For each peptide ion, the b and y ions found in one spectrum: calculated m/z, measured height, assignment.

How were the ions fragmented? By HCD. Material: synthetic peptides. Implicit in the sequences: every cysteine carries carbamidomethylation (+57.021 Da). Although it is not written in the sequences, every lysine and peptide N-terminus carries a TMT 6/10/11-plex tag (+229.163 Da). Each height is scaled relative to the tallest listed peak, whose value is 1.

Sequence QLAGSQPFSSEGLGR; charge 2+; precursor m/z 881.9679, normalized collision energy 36
175.119  0.19 y1
232.140  0.06 y2
345.224  0.02 y3
358.229  1.00 b1
402.246  0.51 y4
471.313  0.60 b2
531.289  0.04 y5
542.350  0.44 b3
599.371  0.19 b4
618.321  0.07 y6
686.403  0.25 b5
705.353  0.12 y7
814.462  0.62 b6
852.421  0.05 y8
949.474  0.55 y9
1058.583  0.11 b8
1077.532  0.09 y10
1145.615  0.07 b9
1164.564  0.12 y11
1221.586  0.42 y12
1232.647  0.02 b10
1292.623  0.52 y13
1361.690  0.08 b11
1405.707  0.44 y14
1418.711  0.04 b12
1588.817  0.07 b14

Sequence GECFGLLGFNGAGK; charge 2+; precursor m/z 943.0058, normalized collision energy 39
287.192  0.36 b1
376.276  0.56 y1
416.234  0.80 b2
433.297  0.91 y2
504.334  0.28 y3
561.356  0.64 y4
576.265  0.67 b3
675.399  0.47 y5
723.333  0.39 b4
780.355  1.00 b5
822.467  0.20 y6
879.489  0.72 y7
893.439  0.86 b6
992.573  0.35 y8
1006.523  0.43 b7
1063.544  0.31 b8
1105.657  0.07 y9
1162.678  0.16 y10
1210.613  0.12 b9
1309.747  0.09 y11
1324.656  0.10 b10
1381.677  0.07 b11
1452.714  0.05 b12
1469.777  0.03 y12
1509.736  0.02 b13

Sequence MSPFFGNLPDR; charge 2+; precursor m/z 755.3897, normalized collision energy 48
175.119  1.00 y1
290.146  0.04 y2
361.211  0.60 b1
387.199  0.32 y3
448.243  0.51 b2
483.246  0.03 y8^2
500.283  0.08 y4
545.295  0.02 b3
614.326  0.02 y5
671.347  0.06 y6
692.364  0.32 b4
818.416  0.06 y7
839.432  0.08 b5
896.454  0.10 b6
965.484  0.06 y8
1010.497  0.07 b7
1062.537  0.06 y9
1149.569  0.02 y10

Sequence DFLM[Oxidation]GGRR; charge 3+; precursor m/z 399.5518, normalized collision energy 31
175.119  0.27 y1
194.624  0.03 y3^2
223.135  0.15 y4^2
296.653  0.02 y5^2
345.197  0.42 b1
353.195  0.02 y6^2
388.242  0.02 y3
426.729  0.06 y7^2
445.263  0.15 y4
492.266  1.00 b2
511.768  0.03 b7^2
592.298  0.01 y5
605.350  0.41 b3

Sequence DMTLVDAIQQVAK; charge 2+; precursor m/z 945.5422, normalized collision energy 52
345.197  1.00 b1
376.276  0.13 y1
447.313  0.09 y2
476.238  0.38 b2
546.381  0.02 y3
577.285  0.38 b3
690.369  0.16 b4
789.438  0.04 b5
904.465  0.15 b6
975.502  0.02 b7

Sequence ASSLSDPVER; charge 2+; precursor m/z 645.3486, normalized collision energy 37
175.119  0.29 y1
301.207  0.11 b1
304.162  0.02 y2
388.239  0.06 b2
475.271  0.08 b3
500.283  1.00 y4
588.355  0.06 b4
675.387  0.04 b5
790.414  0.44 b6
989.490  0.01 y9
1115.578  0.01 b9

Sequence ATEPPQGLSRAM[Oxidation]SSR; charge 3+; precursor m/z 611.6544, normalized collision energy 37
175.119  0.25 y1
262.151  0.12 y2
301.207  0.12 b1
349.183  0.06 y3
402.255  0.12 b2
531.298  1.00 b3
628.350  0.12 b4
633.854  0.06 b10^2
651.833  0.31 y12^2
910.483  0.06 b7

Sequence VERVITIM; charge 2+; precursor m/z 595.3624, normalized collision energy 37
150.058  0.25 y1
263.142  0.23 y2
329.239  0.18 b1
357.229  0.16 b4^2
364.190  0.03 y3
413.771  0.27 b5^2
458.281  0.16 b2
464.295  1.00 b6^2
520.837  0.52 b7^2
614.382  0.09 b3
713.451  0.06 b4
732.444  0.18 y6
826.535  0.09 b5
861.486  0.20 y7
927.582  0.25 b6
1040.667  0.04 b7

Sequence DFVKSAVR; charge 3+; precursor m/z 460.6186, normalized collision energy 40
175.119  1.00 y1
274.187  0.06 y2
345.197  0.58 b1
395.261  0.06 y5^2
432.257  0.11 y4
444.795  0.05 y6^2
474.800  0.37 b4^2
492.266  0.23 b2
518.329  0.76 y7^2
553.834  0.49 b6^2
591.334  0.16 b3
603.368  0.27 b7^2

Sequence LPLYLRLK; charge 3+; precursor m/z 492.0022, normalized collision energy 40
323.234  0.02 y3^2
343.254  0.76 b1
376.276  0.43 y1
379.776  0.05 y4^2
440.307  0.11 b2
461.308  0.04 y5^2
489.360  0.45 y2
493.323  0.13 b6^2
517.850  0.03 y6^2
549.865  0.01 b7^2
553.391  0.57 b3
566.376  1.00 y7^2
645.461  0.02 y3
716.454  0.30 b4
758.545  0.02 y4
829.539  0.07 b5
921.608  0.04 y5
1034.692  0.03 y6
1131.745  0.12 y7

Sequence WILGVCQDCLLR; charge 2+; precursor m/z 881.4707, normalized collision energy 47
175.119  0.80 y1
288.203  0.10 y2
401.287  0.09 y3
416.250  1.00 b1
529.334  0.39 b2
561.318  0.45 y4
642.418  0.20 b3
676.345  0.04 y5
699.439  0.38 b4
798.508  0.10 b5
804.403  0.02 y6
964.434  0.02 y7
1120.524  0.03 y9
1233.608  0.02 y10

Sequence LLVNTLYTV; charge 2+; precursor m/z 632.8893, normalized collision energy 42
118.086  0.08 y1
219.134  0.41 y2
343.254  0.46 b1
456.338  0.84 b2
495.281  0.07 y4
555.407  0.81 b3
669.450  1.00 b4
770.497  0.84 b5
883.581  0.15 b6
1046.645  0.01 b7